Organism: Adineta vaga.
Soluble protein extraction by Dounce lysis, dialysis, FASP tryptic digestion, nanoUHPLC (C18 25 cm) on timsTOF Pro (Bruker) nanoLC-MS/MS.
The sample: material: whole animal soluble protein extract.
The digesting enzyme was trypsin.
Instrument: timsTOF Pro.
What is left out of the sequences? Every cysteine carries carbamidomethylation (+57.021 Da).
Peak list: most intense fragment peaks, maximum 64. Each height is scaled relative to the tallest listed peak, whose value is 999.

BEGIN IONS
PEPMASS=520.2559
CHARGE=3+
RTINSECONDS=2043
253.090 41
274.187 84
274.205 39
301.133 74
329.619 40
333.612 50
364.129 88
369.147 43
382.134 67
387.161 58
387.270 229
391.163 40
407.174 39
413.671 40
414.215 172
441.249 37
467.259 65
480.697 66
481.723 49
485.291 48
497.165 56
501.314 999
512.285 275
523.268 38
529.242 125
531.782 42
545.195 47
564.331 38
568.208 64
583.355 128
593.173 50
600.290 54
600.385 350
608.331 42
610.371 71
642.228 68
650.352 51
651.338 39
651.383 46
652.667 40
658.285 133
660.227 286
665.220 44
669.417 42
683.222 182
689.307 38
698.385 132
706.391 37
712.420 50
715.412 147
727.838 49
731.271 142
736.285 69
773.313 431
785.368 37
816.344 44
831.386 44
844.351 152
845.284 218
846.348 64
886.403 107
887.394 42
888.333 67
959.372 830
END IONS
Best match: IYHDEDADVNIVR (confident)
Molecular formula: C67H103N19O24 | Mass error: +2.3 ppm | Matched intensity: 58% | Protein match: Acetohydroxy-acid reductoisomerase (ilv3, A0A4V6MB81) | Measured neutral mass: 1557.746 Da
Assigned peaks: 274.19 -> y2+ +VR, 387.27 -> y3+ +I, 501.31 -> y4+ +N, 600.39 -> y5+ +V, 715.41 -> y6+ +D, 414.22 -> b3+ +IYH, 529.24 -> b4+ +D, 658.29 -> b5+ +E, 773.31 -> b6+ +D, 387.16 -> b6++, 844.35 -> b7+ +A, 959.37 -> b8+ +D, 583.36 -> y5-NH3+, 698.39 -> y6-NH3+, 413.67 -> b7-H2O++, 301.13 -> internal YH, 364.13 -> internal HDE-H2O, 382.13 -> internal HDE, 497.17 -> internal HDED